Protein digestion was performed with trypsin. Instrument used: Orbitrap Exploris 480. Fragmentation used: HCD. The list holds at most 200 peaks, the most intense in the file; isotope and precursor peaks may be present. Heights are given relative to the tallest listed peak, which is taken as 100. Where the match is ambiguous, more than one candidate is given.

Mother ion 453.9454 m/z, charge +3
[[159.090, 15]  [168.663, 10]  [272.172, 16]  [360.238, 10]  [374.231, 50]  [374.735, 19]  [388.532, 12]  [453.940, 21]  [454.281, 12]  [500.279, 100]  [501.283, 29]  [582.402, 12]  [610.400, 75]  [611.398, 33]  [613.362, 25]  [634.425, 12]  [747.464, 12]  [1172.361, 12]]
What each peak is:
| m/z | ion |
|---|---|
| 500.279 | y4+ |
| 613.362 | y5+ +L |
| 610.400 | b6+ |
| 747.464 | b7+ +H |
| 374.231 | b7++ |
| 582.402 | a6+ |
| 453.940 | prec+++ |
| 374.735 | b7++ iso1 |
| 501.283 | y4+ iso1 |
| 611.398 | b6+ iso1 |
Shortlist:
1. RAVGLLHLPLDR | 90%
Monoisotopic mass: 1358.8147 Da | Error: -0.2 ppm | Explained intensity: 79% | Cleavages seen: 3 of 11 | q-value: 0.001 | Measured neutral mass: 1358.814 Da